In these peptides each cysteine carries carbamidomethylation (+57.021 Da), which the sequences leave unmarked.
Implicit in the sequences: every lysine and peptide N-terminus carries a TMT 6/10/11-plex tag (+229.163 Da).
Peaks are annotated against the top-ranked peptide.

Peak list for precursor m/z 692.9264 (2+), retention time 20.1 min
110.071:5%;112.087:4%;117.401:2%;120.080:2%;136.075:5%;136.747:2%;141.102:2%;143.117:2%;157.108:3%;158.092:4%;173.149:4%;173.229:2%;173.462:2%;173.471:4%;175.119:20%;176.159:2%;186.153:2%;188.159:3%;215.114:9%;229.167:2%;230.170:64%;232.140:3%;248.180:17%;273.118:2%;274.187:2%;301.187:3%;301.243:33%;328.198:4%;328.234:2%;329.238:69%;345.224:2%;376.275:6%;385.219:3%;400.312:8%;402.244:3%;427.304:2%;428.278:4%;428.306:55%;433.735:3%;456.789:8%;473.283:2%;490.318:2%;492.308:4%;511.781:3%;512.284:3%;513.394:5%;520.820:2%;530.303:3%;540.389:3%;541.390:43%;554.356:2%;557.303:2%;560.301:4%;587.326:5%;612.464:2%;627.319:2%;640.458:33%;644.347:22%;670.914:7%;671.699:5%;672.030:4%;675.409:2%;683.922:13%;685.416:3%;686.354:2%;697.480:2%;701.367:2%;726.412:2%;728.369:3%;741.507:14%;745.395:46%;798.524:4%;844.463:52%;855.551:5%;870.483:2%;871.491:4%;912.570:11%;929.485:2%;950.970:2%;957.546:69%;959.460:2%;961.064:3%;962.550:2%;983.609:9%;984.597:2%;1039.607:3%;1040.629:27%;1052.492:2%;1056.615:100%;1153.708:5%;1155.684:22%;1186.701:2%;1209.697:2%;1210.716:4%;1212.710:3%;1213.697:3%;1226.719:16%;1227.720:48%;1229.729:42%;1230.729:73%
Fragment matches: 175.12 y1, 232.14 y2, 345.22 y3, 402.24 y4, 473.28 y5, 530.30 y6, 587.33 y7, 644.35 y8, 745.40 y9, 844.46 y10, 957.55 y11, 1056.62 y12, 329.24 b1, 428.31 b2, 541.39 b3, 640.46 b4, 741.51 b5, 798.52 b6, 855.55 b7, 912.57 b8, 983.61 b9, 1040.63 b10, 1153.71 b11, 157.11 y1-H2O, 158.09 y1-NH3, 215.11 y2-NH3, 328.20 y3-NH3, 385.22 y4-NH3, 627.32 y8-NH3, 728.37 y9-NH3, 301.24 a1, 400.31 a2, 513.39 a3, 612.46 a4, 683.92 p-H2O++, 273.12 internal-TGGG, 112.09 immonium R-NH3, 230.17 cleaved tag
Peptide: VVIVTGGGAGIGR - 99%
Modifications: only the fixed ones; Formula: C58[13C]4H110N17[15N]O17; Monoisotopic mass: 1383.8401 Da; Intensity explained: 67%; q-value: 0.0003; Protein match: Peroxisomal hydratase-dehydrogenase-epimerase (CTHT_0039010, G0S3V4); Protein's organism: Chaetomium thermophilum; Neutral mass: 1383.838 Da; Residues the ladder does not order: none

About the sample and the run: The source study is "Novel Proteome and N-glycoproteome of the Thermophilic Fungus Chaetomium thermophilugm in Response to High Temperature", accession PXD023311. Sample organism: Thermochaetoides thermophila. The sample: strain: CGMCC 3.17990; material: mycelium; medium: CCM medium; time: 3 days growth; temperature: 30, 50 and 55 °C mixed in one TMT set; fraction: 18. The proteins were cleaved with trypsin. Data were collected with HCD fragmentation on Q Exactive Plus.